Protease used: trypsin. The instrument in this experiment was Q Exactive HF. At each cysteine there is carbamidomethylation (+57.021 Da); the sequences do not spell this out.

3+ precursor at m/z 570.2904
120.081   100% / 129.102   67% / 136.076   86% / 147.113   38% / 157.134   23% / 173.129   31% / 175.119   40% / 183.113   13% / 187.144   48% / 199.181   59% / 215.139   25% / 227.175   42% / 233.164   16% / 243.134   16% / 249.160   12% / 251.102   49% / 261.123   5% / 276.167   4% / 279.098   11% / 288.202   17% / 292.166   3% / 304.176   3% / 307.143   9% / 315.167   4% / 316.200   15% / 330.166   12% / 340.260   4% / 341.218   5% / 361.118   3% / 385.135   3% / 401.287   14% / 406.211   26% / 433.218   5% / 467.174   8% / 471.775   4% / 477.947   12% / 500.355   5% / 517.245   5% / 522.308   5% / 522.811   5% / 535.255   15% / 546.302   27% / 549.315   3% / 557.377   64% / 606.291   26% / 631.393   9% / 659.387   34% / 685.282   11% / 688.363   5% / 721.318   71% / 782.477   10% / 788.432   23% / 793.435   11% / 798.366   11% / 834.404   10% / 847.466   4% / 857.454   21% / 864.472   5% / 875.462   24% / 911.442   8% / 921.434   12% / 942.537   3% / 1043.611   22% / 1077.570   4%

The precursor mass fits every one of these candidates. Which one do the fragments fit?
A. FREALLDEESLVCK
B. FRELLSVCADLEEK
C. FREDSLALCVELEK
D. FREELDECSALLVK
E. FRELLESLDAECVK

E (FRELLESLDAECVK).

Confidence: 99%
Identified fragments:
mz,ion
120.081,immonium F
721.318,y_6
129.102,y_1-H2O
147.113,y_1
659.387,b_5
546.302,b_4
606.291,y_5
406.211,y_3
875.462,b_7
788.432,b_6
857.454,b_7-H2O
535.255,y_4
921.434,y_8
330.166,internal LES
834.404,y_7
631.393,a_5
433.218,b_3
517.245,y_4-H2O
847.466,a_7
304.176,b_2
361.118,internal AEC